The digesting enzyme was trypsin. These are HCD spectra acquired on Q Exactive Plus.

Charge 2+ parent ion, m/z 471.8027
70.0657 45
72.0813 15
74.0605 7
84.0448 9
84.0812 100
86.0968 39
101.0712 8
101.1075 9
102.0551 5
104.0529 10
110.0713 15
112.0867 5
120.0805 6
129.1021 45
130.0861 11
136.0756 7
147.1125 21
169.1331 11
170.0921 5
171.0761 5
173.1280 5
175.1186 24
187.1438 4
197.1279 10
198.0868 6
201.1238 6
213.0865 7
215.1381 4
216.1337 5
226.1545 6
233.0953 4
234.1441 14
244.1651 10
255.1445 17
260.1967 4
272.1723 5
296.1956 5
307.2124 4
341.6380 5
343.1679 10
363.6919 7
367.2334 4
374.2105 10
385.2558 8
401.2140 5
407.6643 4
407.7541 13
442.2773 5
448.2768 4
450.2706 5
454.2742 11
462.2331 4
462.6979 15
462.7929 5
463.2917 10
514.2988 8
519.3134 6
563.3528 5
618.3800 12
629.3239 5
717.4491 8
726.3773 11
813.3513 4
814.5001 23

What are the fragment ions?
147.11 = y1, 234.14 = y2, 448.28 = y4, 519.31 = y5, 618.38 = y6, 717.45 = y7, 814.50 = y8, 407.75 = y8^2, 226.15 = b2, 129.10 = y1-H2O, 130.09 = y1-NH3, 216.13 = y2-H2O, 307.21 = b3-H2O, 101.11 = a1, 462.79 = p-H2O^2, 463.29 = p-NH3^2, 296.20 = int PVV, 367.23 = int PVVA, 70.07 = P immonium, 72.08 = V immonium, 74.06 = T immonium, 84.08 = K-NH3 immonium, 86.10 = L/I immonium

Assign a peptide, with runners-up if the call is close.
KPVVATISK
Probability correct: 0.99
Probable second peptide in the scan: QSPDEPLR, 2+, precursor 471.24. Ions: 175.12 = y1, 385.26 = y3, 514.30 = y4, 629.32 = y5, 726.38 = y6